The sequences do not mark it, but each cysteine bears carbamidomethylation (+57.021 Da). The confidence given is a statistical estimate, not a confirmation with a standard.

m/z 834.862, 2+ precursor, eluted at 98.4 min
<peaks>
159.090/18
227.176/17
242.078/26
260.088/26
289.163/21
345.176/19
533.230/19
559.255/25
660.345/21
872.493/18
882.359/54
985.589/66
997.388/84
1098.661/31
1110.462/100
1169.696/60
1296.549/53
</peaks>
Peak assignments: y2 289.163 | y4 533.230 | y7 882.359 | y8 997.388 | y9 1110.462 | y10 1296.549 | b3 260.088 | b5 559.255 | b3-H2O 242.078 | immonium W 159.090
Sequences that fit:
1. GSDLWLDSFDEDNR (99%)
Formula: C71H101N19O28
Calculated monoisotopic mass: 1667.7063 Da
Explained intensity: 65%
Bond coverage: 7 of 13
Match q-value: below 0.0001
Neutral mass: 1667.709 Da
Order not shown by the fragments: G1-D3, S8-D10, E11-D12, N13-R14
Probably mixed in: TGNNLAIIVLAAGQGTR, 2+, precursor 834.97. Ions: y7 660.345 | y9 872.493 | y11 1098.661 | y12 1169.696

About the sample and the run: The biological material was derived from Microbacterium sp. Sample details: strain: Viu2A. The proteins were cleaved with trypsin. The instrument was Q Exactive HF.